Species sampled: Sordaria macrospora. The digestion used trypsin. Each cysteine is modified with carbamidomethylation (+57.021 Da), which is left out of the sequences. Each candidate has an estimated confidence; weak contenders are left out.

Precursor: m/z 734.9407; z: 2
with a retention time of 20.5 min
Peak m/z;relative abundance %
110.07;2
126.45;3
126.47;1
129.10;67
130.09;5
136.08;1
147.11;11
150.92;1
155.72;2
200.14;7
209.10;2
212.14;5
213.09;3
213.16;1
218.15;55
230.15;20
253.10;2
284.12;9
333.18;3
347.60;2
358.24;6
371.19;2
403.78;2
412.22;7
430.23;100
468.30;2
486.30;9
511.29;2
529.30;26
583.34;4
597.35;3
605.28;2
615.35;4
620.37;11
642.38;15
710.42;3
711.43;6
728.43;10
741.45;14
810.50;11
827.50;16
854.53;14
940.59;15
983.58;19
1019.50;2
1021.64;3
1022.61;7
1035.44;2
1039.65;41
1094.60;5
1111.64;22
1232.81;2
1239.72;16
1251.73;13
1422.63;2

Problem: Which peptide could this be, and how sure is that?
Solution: TKKQELVIVPDAK (99%)

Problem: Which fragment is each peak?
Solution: y1 = 147.11, y2 = 218.15, y3 = 333.18, y4 = 430.23, y5 = 529.30, y6 = 642.38, y7 = 741.45, y8 = 854.53, y9 = 983.58, y10 = 1111.64, y11 = 1239.72, y11^2 = 620.37, b2 = 230.15, b3 = 358.24, b4 = 486.30, b5 = 615.35, b6 = 728.43, b7 = 827.50, b8 = 940.59, b9 = 1039.65, b11 = 1251.73, y1-H2O = 129.10, y1-NH3 = 130.09, y2-H2O = 200.14, y4-H2O = 412.22, y5-H2O = 511.29, y10-NH3 = 1094.60, b2-H2O = 212.14, b4-H2O = 468.30, b6-H2O = 710.42, b9-H2O = 1021.64, internal PD = 213.09, internal LV = 213.16, internal PDA = 284.12, internal QEL = 371.19